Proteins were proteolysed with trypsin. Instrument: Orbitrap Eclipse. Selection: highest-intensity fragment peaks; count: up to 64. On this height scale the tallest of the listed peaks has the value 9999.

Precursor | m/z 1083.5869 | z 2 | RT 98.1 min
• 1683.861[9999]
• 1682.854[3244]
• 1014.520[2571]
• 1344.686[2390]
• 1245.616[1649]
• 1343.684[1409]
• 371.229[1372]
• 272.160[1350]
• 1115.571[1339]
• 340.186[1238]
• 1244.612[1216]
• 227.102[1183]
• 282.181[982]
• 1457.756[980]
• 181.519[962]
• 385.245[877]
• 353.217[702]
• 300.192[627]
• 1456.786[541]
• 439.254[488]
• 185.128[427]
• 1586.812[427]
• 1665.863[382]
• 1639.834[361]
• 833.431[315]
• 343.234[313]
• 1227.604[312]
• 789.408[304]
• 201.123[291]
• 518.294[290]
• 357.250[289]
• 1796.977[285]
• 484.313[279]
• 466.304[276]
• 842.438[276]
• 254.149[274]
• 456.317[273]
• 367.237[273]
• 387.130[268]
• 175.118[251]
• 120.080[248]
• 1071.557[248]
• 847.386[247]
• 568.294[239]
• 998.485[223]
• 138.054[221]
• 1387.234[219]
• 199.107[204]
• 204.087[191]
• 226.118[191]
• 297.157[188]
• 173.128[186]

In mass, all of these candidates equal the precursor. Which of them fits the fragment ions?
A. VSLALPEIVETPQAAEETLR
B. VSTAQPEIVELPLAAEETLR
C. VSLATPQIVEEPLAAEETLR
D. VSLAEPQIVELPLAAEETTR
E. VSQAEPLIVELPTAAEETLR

Final answer: A, VSLALPEIVETPQAAEETLR.

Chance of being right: 99%
Interpreted peaks: y1 at 175.12, SLA-18 internal at 254.15, SLA internal at 272.16, b3-18 at 282.18, PQA internal at 297.16, b3 at 300.19, LPE internal at 340.19, a4 at 343.23, b4-18 at 353.22, b4 at 371.23, SLAL internal at 385.25, PEIV internal at 439.25, a5 at 456.32, b5-18 at 466.30, b5 at 484.31, y4 at 518.29, PEIVE internal at 568.29, y7 at 789.41, y15-17^2 at 833.43, y9 at 1014.52, y10 at 1115.57, y11 at 1244.61, y11 13C at 1245.62, y12 at 1343.68, y15 at 1682.85